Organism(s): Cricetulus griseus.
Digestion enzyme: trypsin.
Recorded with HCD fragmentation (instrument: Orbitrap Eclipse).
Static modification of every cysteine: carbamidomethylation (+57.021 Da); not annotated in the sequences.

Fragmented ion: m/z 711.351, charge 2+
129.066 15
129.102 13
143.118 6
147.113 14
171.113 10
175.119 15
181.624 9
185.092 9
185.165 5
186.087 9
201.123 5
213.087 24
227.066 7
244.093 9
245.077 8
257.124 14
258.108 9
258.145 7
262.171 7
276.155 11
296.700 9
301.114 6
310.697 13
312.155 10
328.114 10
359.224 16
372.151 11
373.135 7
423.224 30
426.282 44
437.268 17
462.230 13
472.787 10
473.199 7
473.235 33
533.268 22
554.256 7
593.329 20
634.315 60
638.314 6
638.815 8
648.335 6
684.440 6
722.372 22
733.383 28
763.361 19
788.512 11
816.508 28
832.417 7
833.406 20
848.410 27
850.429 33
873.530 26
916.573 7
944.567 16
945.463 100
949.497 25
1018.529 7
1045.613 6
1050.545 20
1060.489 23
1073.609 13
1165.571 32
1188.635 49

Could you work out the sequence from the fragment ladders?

The precursor has m/z 711.351 and charge 2+, which gives a neutral mass of 1420.687 Da.

y series, reading in from the C-terminus, initial value water plus a proton (19.018):
y1 147.113: +128.095 = K
y2 276.155: +129.042 = E
y3 423.224: +147.069 = F
y5 593.329: +170.105 = possibly A + V, or G + L/I
y6 722.372: +129.043 = E
y7 850.429: +128.057 = Q
y8 949.497: +99.068 = V
y9 1050.545: +101.048 = T
y10 1165.571: +115.026 = D
Spacing between the final y ion and MH+: 256.12 = perhaps Q + Q

Take a proton (1.007) as the start and read the b series from the N-terminus:
b 129.066: +128.059 = possibly Q, or A + G
b 257.124: +128.058 = Q
b 372.151: +115.027 = D
b 473.199: +101.048 = T

Partial sequence: {128.059}QDTVQE{170.105}FEK.

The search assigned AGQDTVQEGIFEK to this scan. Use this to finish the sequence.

- AG: calculated 128.059, observed 128.059
- GI: calculated 170.106, observed 170.105
Peptide mass: 1420.683 Da (calculated).

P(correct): 99%
Marked peaks: 850.429 is y7; 1165.571 is y10; 423.224 is y3; 949.497 is y8; 722.372 is y6; 1050.545 is y9; 833.406 is y7-NH3; 593.329 is y5; 129.066 is b2; 147.113 is y1; 257.124 is b3; 129.102 is y1-H2O; 276.155 is y2; 372.151 is b4; 638.815 is y11-H2O(2+) iso1; 258.145 is y2-H2O; 554.256 is b6-H2O; 473.199 is b5; 832.417 is y7-H2O; 301.114 is GQD internal; 638.314 is y11-H2O(2+)
Likely interfering peptide: VAVRPPPVGAEDPDVTASAER/3 at m/z 711.70, with 171.113 is b2; 175.119 is y1; 426.282 is b4; 462.230 is y4; 533.268 is y5; 634.315 is y6; 733.383 is y7; 816.508 is b8; 848.410 is y8; 873.530 is b9; 944.567 is b10; 945.463 is y9; 1060.489 is y10; 1073.609 is b11; 1188.635 is b12